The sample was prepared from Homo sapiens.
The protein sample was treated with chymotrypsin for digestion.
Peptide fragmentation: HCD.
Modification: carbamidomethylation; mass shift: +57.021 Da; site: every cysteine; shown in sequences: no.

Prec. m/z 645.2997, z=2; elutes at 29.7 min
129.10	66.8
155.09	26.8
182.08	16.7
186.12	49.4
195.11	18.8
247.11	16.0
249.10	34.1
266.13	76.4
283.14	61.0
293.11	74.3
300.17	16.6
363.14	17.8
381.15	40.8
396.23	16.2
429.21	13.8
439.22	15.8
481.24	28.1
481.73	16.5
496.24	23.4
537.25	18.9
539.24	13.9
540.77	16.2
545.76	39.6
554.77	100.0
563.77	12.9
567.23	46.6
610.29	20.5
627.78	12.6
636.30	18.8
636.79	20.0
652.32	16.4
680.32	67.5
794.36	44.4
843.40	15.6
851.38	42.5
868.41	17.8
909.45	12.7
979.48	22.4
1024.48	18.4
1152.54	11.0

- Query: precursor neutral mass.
  First m/z − 1.00728, then × 2: 1288.585 Da.

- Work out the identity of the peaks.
  182.08 = y1 +Y, 439.22 = y3 +KE, 496.24 = y4 +G, 610.29 = y5 +N, 909.45 = y7 +WL, 1024.48 = y8 +D, 1152.54 = y9 +Q, 266.13 = b2 +HQ, 381.15 = b3 +D, 567.23 = b4 +W, 680.32 = b5 +L, 794.36 = b6 +N, 851.38 = b7 +G, 979.48 = b8 +K, 554.77 = b9(2+) +E, 293.11 = y2-H2O, 249.10 = b2-NH3, 363.14 = b3-H2O, 481.24 = b8-H2O(2+), 481.73 = b8-NH3(2+), 545.76 = b9-H2O(2+), 539.24 = a4, 652.32 = a5, 636.30 = precursor-H2O(2+), 636.79 = precursor-NH3(2+), 186.12 = internal-GK, 300.17 = internal-NGK, 429.21 = internal-NGKE

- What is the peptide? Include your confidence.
  HQDWLNGKEY, probability 99%

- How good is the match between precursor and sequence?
  Computed m/z 645.2991, giving +0.9 ppm error.

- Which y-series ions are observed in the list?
  y1, y3, y4, y5, y7, y8 and y9.